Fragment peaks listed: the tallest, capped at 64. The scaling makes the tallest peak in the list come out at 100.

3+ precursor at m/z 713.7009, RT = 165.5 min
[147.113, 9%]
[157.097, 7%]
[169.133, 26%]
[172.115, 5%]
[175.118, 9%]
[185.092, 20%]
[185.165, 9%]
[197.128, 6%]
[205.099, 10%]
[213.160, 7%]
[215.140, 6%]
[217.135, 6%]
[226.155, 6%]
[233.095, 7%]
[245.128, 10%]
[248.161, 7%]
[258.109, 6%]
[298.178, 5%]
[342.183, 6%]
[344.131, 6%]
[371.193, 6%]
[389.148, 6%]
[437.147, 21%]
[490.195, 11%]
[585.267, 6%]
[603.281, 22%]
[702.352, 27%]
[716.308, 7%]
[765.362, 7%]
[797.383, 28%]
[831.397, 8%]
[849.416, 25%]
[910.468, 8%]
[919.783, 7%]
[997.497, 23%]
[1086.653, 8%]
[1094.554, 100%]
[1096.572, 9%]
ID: TMEQIVFPVPSIC[Carbamidomethyl]EFLTK
ID confidence: 0.99
Calculated monoisotopic mass: 2138.0792 Da
Precursor error: +0.8 ppm
Intensity explained: 87%
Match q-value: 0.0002
Explained peaks:
y9	1094.554
y6	797.383
b6	702.352
int PV-CO	169.133
b7	849.416
y8	997.497
b5	603.281
int C[Carbamidomethyl]EF	437.147
int PS	185.092
b4	490.195
int FP	245.128
a2	205.099
int IV-CO	185.165
y1	147.113
b7-H2O	831.397
y7	910.468
b2	233.095
y2	248.161
int PS-CO	157.097
int IV	213.160
int MEQ	389.148
int FP-CO	217.135
b5-H2O	585.267
int EQ	258.109
int EQI	371.193
b3-H2O	344.131
int LT	215.140
int PV	197.128
int PSI	298.178

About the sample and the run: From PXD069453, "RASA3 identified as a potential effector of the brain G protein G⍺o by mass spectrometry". organism=Mus musculus. Recorded for this sample: material: whole brain lysate immunoprecipitate; treatment: anti-Gαo IP, GDP; dose: 100 µM nucleotide; extract: gel plug in-gel tryptic digest. The proteins underwent trypsin digestion. Acquired on Q Exactive Plus.